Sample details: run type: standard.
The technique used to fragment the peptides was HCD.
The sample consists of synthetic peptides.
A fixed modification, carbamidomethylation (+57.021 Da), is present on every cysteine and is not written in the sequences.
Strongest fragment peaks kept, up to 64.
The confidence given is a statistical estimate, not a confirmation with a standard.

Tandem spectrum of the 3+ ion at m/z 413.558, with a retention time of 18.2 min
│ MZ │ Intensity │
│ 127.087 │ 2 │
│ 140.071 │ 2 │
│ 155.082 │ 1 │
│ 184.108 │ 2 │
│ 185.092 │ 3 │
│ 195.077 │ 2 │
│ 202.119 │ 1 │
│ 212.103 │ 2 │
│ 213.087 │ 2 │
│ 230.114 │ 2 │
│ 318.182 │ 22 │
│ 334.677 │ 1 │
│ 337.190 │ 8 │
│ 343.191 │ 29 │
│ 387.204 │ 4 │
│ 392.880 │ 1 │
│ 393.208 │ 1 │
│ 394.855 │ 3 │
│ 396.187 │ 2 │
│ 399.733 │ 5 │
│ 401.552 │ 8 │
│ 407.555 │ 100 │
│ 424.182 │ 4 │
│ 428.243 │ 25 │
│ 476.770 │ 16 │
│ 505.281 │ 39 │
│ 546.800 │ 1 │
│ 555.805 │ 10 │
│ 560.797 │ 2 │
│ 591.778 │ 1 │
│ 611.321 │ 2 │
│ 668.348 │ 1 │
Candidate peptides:
1) QTGPGLPREGAR [99%]
Mods: none
Calculated monoisotopic mass: 1237.6527 Da
Explained intensity: 89%
Bonds covered: 6 of 11
Residues the ladder does not order: P7-R12
Matched peaks: int. GP-28 127.087 | int. GP 155.082 | a2 202.119 | b2-18 212.103 | b2-17 213.087 | b2 230.114 | y9(3+) 318.182 | y6-17(2+) 334.677 | y10(3+) 337.190 | y6(2+) 343.191 | y7(2+) 399.733 | precursor-18(3+) 407.555 | b5-17 424.182 | y8(2+) 428.243 | y9(2+) 476.770 | y10(2+) 505.281 | y11-18(2+) 546.800 | y11(2+) 555.805 | y6-17 668.348